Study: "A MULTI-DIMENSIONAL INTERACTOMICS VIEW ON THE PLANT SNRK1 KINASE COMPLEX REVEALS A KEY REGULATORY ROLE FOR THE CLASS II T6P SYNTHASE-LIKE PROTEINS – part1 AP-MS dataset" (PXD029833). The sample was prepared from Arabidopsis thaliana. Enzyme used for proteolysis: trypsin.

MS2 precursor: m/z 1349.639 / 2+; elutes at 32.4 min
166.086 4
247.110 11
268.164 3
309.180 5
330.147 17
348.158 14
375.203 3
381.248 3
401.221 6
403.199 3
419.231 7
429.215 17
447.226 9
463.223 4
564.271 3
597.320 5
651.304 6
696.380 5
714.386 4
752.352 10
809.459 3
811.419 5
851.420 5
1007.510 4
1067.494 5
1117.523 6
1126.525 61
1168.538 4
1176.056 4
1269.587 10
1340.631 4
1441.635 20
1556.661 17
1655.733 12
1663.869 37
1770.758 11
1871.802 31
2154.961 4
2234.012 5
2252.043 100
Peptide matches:
- VM(ox)TVPGIITDVDGDTTSEVTSTSGGSR [confident]
Modified residues: oxidation on M2; Theoretical neutral mass: 2697.2651 Da; Backbone bonds with an ion: 17 of 26; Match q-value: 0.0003; Residues whose order the peaks leave open: V1-M2, P5-I7, G13-D14, S17-E18, S23-R27
Assigned peaks: 2252.043 -> y23; 1126.525 -> y23++; 1871.802 -> y19; 1441.635 -> y15; 1556.661 -> y16; 429.215 -> b4-H2O; 330.147 -> b3-H2O; 348.158 -> b3; 1655.733 -> y17; 1770.758 -> y18; 247.110 -> b2; 1269.587 -> y13; 752.352 -> y8; 447.226 -> b4; 419.231 -> a4; 1117.523 -> y23-H2O++; 651.304 -> y7; 851.420 -> y9; 597.320 -> internal PGIITD; 1067.494 -> y11; 714.386 -> b7; 1176.056 -> y24++; 463.223 -> y5; 1168.538 -> y12; 1340.631 -> p-H2O++; 268.164 -> internal PGI; 381.248 -> internal PGII; 564.271 -> y6; 809.459 -> b8-H2O